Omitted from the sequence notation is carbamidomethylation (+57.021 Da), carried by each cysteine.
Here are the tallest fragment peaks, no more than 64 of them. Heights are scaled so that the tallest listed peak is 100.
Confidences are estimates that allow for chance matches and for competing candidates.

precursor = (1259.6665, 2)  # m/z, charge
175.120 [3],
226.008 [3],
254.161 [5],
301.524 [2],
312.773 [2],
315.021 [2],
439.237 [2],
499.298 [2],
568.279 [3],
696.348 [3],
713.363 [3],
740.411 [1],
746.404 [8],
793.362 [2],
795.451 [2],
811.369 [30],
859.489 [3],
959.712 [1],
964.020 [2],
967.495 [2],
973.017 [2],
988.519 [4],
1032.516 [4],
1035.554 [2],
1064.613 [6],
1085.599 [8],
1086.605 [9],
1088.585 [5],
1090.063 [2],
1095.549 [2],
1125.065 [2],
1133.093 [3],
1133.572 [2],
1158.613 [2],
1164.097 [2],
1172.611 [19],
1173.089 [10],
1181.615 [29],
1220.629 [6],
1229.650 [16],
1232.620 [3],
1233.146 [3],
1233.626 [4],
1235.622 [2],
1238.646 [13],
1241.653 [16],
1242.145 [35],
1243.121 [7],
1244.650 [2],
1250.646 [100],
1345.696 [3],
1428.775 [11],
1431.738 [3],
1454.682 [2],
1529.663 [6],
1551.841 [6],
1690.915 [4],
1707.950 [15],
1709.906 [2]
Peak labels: [(175.120, "y1"), (254.161, "b2"), (439.237, "b4"), (499.298, "y5"), (568.279, "b5"), (696.348, "b6"), (793.362, "b7-H2O"), (795.451, "y8"), (811.369, "b7"), (967.495, "y19-NH3^2+"), (1064.613, "y11"), (1133.093, "y22^2+"), (1164.097, "b23-NH3^2+"), (1172.611, "b23^2+"), (1173.089, "y23-NH3^2+"), (1181.615, "y23^2+"), (1250.646, "precursor-H2O^2+"), (1454.682, "b13"), (1551.841, "y16"), (1690.915, "y17-NH3"), (1707.950, "y17")]
Proposed peptide: RPQGEQDRSSLAEAVVPAQGPVAR, 90%
PTMs: none
Formula: C105H176N36O36
Theoretical neutral mass: 2517.3048 Da
Precursor mass error: +5.4 ppm
Share of listed intensity explained: 55%
Neutral mass: 2517.318 Da
Stretches of unproven order: Q3-G4, S9-E13, A14-V16, P17-Q19, G20-A23

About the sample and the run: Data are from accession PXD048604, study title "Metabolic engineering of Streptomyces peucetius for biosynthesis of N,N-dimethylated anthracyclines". Sample organism: Streptomyces peucetius subsp. caesius. The sample was digested using trypsin. Instrument: Q Exactive HF, HCD.